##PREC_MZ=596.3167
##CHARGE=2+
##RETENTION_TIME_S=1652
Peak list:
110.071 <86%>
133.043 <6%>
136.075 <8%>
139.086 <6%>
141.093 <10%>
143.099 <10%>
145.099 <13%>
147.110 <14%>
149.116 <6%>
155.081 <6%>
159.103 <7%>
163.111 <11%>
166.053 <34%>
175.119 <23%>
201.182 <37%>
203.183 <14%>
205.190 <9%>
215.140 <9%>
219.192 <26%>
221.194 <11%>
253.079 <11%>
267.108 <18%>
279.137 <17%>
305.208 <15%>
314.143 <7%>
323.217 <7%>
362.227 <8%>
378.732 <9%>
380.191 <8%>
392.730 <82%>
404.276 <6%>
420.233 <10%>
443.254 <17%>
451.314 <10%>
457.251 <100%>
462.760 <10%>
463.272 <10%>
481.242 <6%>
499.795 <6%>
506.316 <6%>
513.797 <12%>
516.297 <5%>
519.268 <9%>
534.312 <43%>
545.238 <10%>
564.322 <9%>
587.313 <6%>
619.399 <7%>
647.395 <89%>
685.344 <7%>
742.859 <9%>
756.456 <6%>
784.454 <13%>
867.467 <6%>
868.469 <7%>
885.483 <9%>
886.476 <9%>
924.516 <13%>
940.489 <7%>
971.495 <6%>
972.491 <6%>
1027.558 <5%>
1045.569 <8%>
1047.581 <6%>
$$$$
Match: (itraq8)-GTAIHELM(ox)
Confidence in the match: 95%
PTMs: an iTRAQ 8-plex tag on the N-terminus and oxidation on M8 | Molecular formula: C44[13C]7H86N13[15N]O16S | Matched intensity: 57% | Bonds covered: 7 of 7 | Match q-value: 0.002 | Species: Penaeus vannamei | Neutral mass: 1190.619 Da
Peak assignments: 457.25 = b6 2+, 647.40 = b4, 110.07 = imm H, 392.73 = b5 2+, 534.31 = b3, 166.05 = y1, 267.11 = internal-HE, 279.14 = y2, 305.21 = whole tag, 784.45 = b5, 513.80 = b7 2+, 545.24 = y4, 463.27 = b2, 380.19 = internal-IHE, 362.23 = b1, 619.40 = a4, 587.31 = prec-H2O 2+, 506.32 = a3, 756.46 = a5, 516.30 = b3-H2O

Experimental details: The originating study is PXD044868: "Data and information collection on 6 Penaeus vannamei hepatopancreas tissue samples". The biological source of the sample is Penaeus vannamei. Enzymatic digestion was performed using trypsin. Data acquired on Q Exactive HF.